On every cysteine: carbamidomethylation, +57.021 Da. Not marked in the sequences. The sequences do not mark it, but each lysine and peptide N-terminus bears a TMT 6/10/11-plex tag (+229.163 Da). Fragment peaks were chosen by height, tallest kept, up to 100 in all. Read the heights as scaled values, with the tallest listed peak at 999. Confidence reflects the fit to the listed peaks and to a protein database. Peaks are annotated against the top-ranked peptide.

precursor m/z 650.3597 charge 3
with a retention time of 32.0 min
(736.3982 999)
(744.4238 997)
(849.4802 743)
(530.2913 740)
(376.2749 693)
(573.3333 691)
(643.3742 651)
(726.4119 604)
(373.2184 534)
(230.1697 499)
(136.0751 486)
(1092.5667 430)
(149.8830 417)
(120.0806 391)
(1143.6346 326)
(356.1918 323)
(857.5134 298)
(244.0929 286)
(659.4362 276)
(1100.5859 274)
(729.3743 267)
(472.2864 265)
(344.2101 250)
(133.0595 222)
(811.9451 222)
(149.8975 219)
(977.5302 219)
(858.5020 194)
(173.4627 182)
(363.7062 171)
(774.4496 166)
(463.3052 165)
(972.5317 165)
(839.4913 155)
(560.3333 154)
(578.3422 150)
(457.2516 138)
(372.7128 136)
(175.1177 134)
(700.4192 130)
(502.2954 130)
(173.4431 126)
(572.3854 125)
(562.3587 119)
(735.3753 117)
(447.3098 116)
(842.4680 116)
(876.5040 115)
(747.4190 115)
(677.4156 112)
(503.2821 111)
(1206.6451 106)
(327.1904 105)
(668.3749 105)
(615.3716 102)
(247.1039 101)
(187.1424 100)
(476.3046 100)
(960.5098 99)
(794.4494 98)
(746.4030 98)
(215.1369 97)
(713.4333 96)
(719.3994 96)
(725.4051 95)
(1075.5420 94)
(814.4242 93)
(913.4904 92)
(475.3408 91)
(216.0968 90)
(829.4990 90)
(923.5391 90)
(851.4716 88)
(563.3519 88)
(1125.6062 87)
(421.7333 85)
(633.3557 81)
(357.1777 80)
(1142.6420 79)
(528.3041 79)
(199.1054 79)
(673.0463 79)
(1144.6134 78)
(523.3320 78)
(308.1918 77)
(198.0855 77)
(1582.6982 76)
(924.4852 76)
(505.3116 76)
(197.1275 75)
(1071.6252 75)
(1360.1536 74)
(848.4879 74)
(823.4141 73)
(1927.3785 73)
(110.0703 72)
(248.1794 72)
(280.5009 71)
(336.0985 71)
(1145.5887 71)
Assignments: {"175.1177": "y1 +R", "373.2184": "y3 +PT", "472.2864": "y4 +V", "573.3333": "y5 +T", "736.3982": "y6 +Y", "849.4802": "y7 +L", "977.5302": "y8 +Q", "1092.5667": "y9 +N[+0.9840]", "344.2101": "b1 +N", "530.2913": "b2 +W", "643.3742": "b3 +I", "744.4238": "b4 +T", "857.5134": "b5 +I", "972.5317": "b6 +N[+0.9840]", "1100.5859": "b7 +Q", "356.1918": "y3-NH3", "960.5098": "y8-NH3", "1075.5420": "y9-NH3", "726.4119": "b4-H2O", "839.4913": "b5-H2O", "502.2954": "a2", "187.1424": "int. IT-CO", "197.1275": "int. VP", "199.1054": "int. PT", "215.1369": "int. IT", "216.0968": "int. N[+0.9840]Q-CO", "244.0929": "int. N[+0.9840]Q", "357.1777": "int. IN[+0.9840]Q", "136.0751": "Imm-Y", "230.1697": "cleaved tag"}
Assignment: NWITIN[+0.9840]QLYTVPTR
How sure: very strong
Modified residues: deamidation on N6
Chemical formula: C87[13C]4H142N21[15N]O25
Mass error: -2.5 ppm
Bond coverage: 12 of 13
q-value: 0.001
Observed mass: 1948.057 Da
Order taken from the database: P12-T13

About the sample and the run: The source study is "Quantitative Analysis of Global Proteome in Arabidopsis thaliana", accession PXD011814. organism=Arabidopsis thaliana. Recorded for this sample: material: seedling. The proteins underwent trypsin digestion. Fragment spectra were generated by HCD and measured on Q Exactive.